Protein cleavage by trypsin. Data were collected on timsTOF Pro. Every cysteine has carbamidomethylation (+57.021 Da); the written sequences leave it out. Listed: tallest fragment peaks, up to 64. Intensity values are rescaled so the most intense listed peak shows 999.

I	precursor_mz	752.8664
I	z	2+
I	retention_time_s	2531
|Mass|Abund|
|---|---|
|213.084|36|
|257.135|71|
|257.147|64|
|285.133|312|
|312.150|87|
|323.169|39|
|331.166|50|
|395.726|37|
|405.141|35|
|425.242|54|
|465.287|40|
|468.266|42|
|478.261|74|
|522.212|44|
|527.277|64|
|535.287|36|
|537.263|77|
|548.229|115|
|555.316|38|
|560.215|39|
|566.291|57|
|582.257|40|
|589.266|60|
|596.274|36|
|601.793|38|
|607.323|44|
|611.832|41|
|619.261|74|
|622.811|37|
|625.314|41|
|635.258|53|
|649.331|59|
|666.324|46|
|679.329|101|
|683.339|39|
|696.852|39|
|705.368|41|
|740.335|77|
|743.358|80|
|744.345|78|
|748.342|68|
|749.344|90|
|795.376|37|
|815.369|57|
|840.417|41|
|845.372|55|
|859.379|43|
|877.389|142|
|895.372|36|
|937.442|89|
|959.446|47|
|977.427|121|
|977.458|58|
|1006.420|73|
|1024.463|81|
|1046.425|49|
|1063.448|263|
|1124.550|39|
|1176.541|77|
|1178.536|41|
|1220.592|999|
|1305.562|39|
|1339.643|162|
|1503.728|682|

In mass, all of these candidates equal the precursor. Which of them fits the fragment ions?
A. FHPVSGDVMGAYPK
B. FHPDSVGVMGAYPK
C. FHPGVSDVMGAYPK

A, peptide FHPVSGDVMGAYPK. Matches (b and y ions) = 10 for A, 7 for B and 8 for C.

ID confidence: 99%
Fragment ions: y4 (478.26); y5 (535.29); y6 (666.32); y9 (937.44); y10 (1024.46); y12 (1220.59); y13^2 (679.33); b2 (285.13); b6 (625.31); b7 (740.34); y12-18^2 (601.79); y13-18 (1339.64); a2 (257.14); precursor-17^2 (744.35)
Looks chimeric with: VTELGEELSDEER [z=2] - y4 (548.23); y5 (635.26); y6 (748.34); y7 (877.39); y9 (1063.45)